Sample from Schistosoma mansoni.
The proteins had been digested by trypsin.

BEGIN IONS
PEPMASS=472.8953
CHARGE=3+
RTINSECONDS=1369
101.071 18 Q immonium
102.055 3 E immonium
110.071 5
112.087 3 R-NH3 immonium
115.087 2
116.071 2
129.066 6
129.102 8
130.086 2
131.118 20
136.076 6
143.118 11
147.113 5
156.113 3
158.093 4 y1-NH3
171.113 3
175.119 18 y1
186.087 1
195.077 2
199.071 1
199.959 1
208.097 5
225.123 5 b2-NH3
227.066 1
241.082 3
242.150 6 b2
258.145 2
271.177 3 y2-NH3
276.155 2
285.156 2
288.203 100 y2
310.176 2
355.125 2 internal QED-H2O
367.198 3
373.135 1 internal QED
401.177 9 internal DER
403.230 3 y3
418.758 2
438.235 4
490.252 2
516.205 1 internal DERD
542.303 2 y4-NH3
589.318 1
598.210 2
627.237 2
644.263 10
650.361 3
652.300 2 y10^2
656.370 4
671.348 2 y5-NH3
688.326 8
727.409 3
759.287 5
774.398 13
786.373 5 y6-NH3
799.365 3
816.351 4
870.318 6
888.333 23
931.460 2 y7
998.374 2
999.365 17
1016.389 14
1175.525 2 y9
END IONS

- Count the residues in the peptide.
  It contains 11 residues.

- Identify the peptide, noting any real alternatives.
  * LQEDQDERDLR - almost certain

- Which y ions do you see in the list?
  y1, y2, y3, y7, y9 and y10.

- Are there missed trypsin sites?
  1, on the C-terminal side of R8.

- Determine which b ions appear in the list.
  b2.

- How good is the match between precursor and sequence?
  Theoretical m/z = 472.8953, thus error = 0.0 ppm.